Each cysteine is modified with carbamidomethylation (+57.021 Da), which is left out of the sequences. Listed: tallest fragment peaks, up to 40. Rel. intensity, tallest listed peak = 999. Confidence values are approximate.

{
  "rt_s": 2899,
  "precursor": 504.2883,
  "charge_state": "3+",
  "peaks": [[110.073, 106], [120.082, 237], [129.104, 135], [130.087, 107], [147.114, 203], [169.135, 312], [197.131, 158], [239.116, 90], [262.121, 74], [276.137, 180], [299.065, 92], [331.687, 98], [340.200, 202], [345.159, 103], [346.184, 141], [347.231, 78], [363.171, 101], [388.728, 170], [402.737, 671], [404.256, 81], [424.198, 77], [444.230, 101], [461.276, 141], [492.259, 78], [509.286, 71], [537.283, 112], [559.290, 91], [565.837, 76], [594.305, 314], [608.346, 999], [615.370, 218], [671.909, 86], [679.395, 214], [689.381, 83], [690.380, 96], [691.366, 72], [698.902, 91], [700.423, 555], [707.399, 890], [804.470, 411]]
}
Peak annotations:
- 608.346: y5
- 402.737: y7(2+)
- 804.470: y7
- 594.305: b6
- 169.135: internal-PV-28
- 120.082: immonium F
- 147.114: y1
- 197.131: internal-PV
- 461.276: y4
- 129.104: y1-18
- 537.283: b5
- 130.087: y1-17
- 110.073: immonium H
- 345.159: internal-FNT-18
- 363.171: internal-FNT
- 559.290: internal-PVFNT
- 239.116: internal-TH
- 689.381: b7-18
- 347.231: y3
- 424.198: b4
- 262.121: internal-FN
- 509.286: a5
Best candidate: GQTHLGLPVFNTVK (confidence 0.99)
PTMs: none; Chemical formula: C69H111N19O19; Monoisotopic mass: 1509.8304 Da; Mass error: +8.4 ppm; Cleavages seen: 8 of 13; From protein: Succinate--CoA ligase [ADP/GDP-forming] subunit alpha, mitochondrial (SUCLG1, P53597); Observed mass: 1509.843 Da; Residues the ladder does not order: G1-H4, P8-V9, T12-V13

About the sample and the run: In terms of species, the sample is from Homo sapiens. Acquired with HCD fragmentation.